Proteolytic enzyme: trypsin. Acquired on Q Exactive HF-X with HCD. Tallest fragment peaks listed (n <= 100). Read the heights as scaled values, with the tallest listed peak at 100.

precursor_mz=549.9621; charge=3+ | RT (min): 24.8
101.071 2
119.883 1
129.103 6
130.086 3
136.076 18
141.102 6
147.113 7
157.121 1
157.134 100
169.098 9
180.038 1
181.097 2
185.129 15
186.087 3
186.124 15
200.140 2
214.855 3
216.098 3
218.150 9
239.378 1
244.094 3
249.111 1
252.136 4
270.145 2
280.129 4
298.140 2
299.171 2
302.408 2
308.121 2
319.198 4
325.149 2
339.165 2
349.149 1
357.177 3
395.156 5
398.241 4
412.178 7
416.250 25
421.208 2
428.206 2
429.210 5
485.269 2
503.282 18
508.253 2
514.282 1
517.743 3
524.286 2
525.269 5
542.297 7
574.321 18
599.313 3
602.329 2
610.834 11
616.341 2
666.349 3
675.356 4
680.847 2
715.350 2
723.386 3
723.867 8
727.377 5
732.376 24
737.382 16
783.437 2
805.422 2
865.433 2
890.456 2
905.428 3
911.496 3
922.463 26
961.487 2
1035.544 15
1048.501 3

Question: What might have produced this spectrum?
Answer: AINEK[+57.0215]LGQYASPTAK
Confidence: 90%

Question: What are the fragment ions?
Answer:
imm. Q 101.071
y1-H2O 129.103
y1-NH3 130.086
imm. Y 136.076
y1 147.113
a2 157.134
b2 185.129
internal GQ 186.087
y2-H2O 200.140
internal NE-CO 216.098
y2 218.150
internal NE 244.094
internal PTA-H2O 252.136
internal PTA 270.145
b3 299.171
y3 319.198
internal INE-H2O 339.165
internal GQY 349.149
internal INE 357.177
y4-H2O 398.241
y4 416.250
internal NEK[+57.0215] 429.210
y5-H2O 485.269
y5 503.282
internal INEK[+57.0215] 542.297
y6 574.321
y11(2+) 610.834
y12-H2O(2+) 666.349
y12(2+) 675.356
y13-NH3(2+) 723.867
y13(2+) 732.376
y7 737.382
b7 783.437
y9-NH3 905.428
b8 911.496
y9 922.463
y10 1035.544

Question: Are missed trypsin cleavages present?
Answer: Missed cleavages: none.

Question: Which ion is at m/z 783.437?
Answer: The annotation at m/z 783.437 is b7, which stands for the first 7 residues (AINEKLG), charge 1+.